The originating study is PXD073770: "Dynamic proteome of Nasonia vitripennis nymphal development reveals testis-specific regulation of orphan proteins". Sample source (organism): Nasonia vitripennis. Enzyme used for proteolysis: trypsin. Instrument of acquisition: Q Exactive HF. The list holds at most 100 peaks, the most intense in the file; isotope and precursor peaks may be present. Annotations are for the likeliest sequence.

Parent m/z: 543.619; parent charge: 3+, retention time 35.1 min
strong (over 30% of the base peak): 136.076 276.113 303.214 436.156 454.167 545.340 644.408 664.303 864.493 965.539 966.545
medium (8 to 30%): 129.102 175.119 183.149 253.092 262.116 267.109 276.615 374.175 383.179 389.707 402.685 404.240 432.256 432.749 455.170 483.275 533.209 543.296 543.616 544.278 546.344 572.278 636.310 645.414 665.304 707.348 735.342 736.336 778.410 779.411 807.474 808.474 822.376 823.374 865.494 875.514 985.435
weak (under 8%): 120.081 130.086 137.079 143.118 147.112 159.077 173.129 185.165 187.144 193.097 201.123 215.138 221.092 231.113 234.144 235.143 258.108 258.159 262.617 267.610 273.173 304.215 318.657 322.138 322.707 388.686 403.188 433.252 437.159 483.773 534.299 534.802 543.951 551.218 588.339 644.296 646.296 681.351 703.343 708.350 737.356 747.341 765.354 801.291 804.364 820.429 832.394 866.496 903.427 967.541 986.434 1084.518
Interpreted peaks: y1 +R = 175.119; y2 +K = 303.214; y3 +E = 432.256; y4 +I = 545.340; y4++ = 273.173; y5 +V = 644.408; y5++ = 322.707; y6 +Y = 807.474; y6++ = 404.240; y7 +G = 864.493; y7++ = 432.749; y8 +T = 965.539; y8++ = 483.275; y10++ +PI = 588.339; b2 +HD = 253.092; b5 +GGS = 454.167; b6 +P = 551.218; b6++ = 276.113; b7 +I = 664.303; b8 +T = 765.354; b8++ = 383.179; b9 +G = 822.376; b10 +Y = 985.435; b5-H2O = 436.156; b6-H2O = 533.209; b6-H2O++ = 267.109; b7-H2O = 646.296; b8-H2O = 747.341; b8-H2O++ = 374.175; b9-H2O = 804.364; b9-H2O++ = 402.685; a7 = 636.310; a8 = 737.356; precursor+++ = 543.616; internal TG = 159.077; internal IT-CO = 187.144; internal GY-CO = 193.097; internal IT = 215.138; internal GY = 221.092; internal TGY = 322.138; imm. Y = 136.076; imm. Y isotope = 137.079; b6-H2O++ isotope = 267.610; b6++ isotope = 276.615; y2 isotope = 304.215; b9-H2O++ isotope = 403.188; y7++ isotope = 433.252; b5-H2O isotope = 437.159; b5 isotope = 455.170; y8++ isotope = 483.773; precursor+++ isotope = 543.951; y4 isotope = 546.344; y5 isotope = 645.414; b7 isotope = 665.304; y6 isotope = 808.474; b9 isotope = 823.374; y7 isotope = 865.494; y7 2nd isotope = 866.496; y8 isotope = 966.545; y8 2nd isotope = 967.541; b10 isotope = 986.434
Likeliest peptide: HDGGSPITGYVIEKR
Reliability: very high
Modified residues: none; Formula: C71H113N21O23; Theoretical neutral mass: 1627.8318 Da; Matched intensity: 79%; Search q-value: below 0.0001; Measured neutral mass: 1627.835 Da